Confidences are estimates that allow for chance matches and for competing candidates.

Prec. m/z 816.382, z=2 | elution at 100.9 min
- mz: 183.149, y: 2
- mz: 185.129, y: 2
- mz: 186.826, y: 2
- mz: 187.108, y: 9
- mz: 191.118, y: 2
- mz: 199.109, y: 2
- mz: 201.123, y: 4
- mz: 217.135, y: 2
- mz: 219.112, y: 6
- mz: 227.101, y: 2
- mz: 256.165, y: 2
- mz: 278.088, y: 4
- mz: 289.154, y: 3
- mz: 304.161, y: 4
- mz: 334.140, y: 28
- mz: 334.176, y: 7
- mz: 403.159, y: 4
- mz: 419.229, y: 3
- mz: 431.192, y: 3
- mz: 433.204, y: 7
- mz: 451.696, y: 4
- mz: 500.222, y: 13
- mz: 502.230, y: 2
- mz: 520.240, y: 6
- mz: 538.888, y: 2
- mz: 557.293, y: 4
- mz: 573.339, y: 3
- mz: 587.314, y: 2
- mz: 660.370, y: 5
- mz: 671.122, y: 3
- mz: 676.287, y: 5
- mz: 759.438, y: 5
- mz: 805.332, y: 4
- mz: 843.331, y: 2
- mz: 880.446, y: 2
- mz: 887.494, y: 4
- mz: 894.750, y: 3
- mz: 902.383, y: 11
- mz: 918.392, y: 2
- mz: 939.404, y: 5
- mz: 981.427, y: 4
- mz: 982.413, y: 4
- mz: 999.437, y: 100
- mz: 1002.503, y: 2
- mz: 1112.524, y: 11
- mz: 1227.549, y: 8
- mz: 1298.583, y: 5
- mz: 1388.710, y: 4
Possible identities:
1. SVFADIPPEQDEER	99%
Modifications: none
Calculated mass: 1630.7475 Da
Explained intensity: 75%
Bond coverage: 10 of 13
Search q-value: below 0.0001
From protein: HIT family protein (CT0760, Q8KEC9)
Protein positions: 29-42
Protein's organism: Chlorobaculum tepidum
Residues the ladder does not order: S1-V2, Q10-D11, E13-R14
Identified fragments: 187.11 is b2, 191.12 is internal-FA-CO, 199.11 is internal-PE-CO, 219.11 is internal-FA, 227.10 is internal-PE, 304.16 is y2, 334.14 is internal-FAD, 334.18 is b3, 433.20 is y3, 451.70 is y7^2, 500.22 is y8^2, 502.23 is b5-H2O, 520.24 is b5, 676.29 is y5, 805.33 is y6, 902.38 is y7, 981.43 is y8-H2O, 982.41 is y8-NH3, 999.44 is y8, 1112.52 is y9, 1227.55 is y10, 1298.58 is y11
Apparently also in the isolation window: IMGDDTIQVSPTTVR/2 at m/z 816.92, with 573.34 is y5, 660.37 is y6, 759.44 is y7, 887.49 is y8

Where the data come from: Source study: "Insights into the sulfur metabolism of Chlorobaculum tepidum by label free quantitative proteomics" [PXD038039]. Taxonomy: Chlorobaculum tepidum TLS. Enzyme used for proteolysis: trypsin. Fragmented using HCD.